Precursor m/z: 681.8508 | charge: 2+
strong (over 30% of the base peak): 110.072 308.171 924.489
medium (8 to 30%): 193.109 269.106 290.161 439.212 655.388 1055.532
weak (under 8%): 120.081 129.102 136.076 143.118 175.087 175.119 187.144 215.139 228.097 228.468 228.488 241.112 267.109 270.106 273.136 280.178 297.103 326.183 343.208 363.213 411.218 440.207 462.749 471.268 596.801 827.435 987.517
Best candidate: GIHMPGDALGAPAR - 99%
Precursor mass error: -0.3 ppm | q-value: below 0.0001 | Protein match: Nucleoside phosphorylase (CCNA_02349, A0A0H3C8U9) | Residues: 158-171 | Organism: Caulobacter vibrioides | Observed mass: 1361.687 Da | Residues whose order the peaks leave open: G1-I2, G6-D7, A8-L9, G10-A11, P12-A13
Peak assignments:
- imm H, 110.072
- a2, 143.118
- y1, 175.119
- int. HM-28, 241.112
- int. HM, 269.106
- int. PGD, 270.106
- a3, 280.178
- b3-18, 290.161
- b3, 308.171
- y3-17, 326.183
- y3, 343.208
- a4, 411.218
- b4, 439.212
- y10(2+), 462.749
- y5, 471.268
- y12(2+), 596.801
- y7, 655.388
- y9, 827.435
- y10, 924.489
- y11, 1055.532

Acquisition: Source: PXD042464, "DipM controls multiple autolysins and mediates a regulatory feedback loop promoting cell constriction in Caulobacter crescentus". Source species: Caulobacter vibrioides. Proteins were cut into peptides with trypsin. For these measurements the instrument was Q Exactive Plus and fragmentation was done by HCD.